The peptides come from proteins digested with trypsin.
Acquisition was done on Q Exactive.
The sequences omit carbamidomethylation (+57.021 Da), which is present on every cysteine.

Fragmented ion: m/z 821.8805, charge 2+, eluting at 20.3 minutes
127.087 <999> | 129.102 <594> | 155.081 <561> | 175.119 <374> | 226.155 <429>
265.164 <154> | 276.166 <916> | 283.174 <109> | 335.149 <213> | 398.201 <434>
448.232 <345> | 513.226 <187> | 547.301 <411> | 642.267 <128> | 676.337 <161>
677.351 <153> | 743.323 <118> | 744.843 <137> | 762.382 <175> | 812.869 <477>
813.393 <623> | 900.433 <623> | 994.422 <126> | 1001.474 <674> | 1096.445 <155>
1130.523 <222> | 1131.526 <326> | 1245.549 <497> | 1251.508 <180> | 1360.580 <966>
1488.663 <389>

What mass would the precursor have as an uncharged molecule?
1641.746 Da; that is (m/z − 1.00728) times 2.

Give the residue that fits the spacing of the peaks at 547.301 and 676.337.
For a gap of 129.036, the match is glutamate (E), with residue mass 129.043.

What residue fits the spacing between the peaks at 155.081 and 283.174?
The residue mass of lysine (K) is 128.095, which matches the gap of 128.093.

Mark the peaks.
175.119	y1
335.149	y2
448.232	y3
547.301	y4
676.337	y5
813.393	y6
900.433	y7
1001.474	y8
1130.523	y9
1245.549	y10
1360.580	y11
1488.663	y12
744.843	y12++
155.081	b2
283.174	b3
398.201	b4
513.226	b5
642.267	b6
743.323	b7
1096.445	b10
265.164	b3-H2O
127.087	a2
812.869	parent-H2O++
226.155	internal PK

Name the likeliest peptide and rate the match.
GPKDDETSHEVLCR
Assignment confidence: 0.99

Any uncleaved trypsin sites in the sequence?
The number of missed sites is 1: after K3.

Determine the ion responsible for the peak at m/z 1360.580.
At m/z 1360.580 the ion is y11, which denotes the last 11 residues (DDETSHEVLCR), charge 1+.

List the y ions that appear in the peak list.
y1, y2, y3, y4, y5, y6, y7, y8, y9, y10, y11 and y12.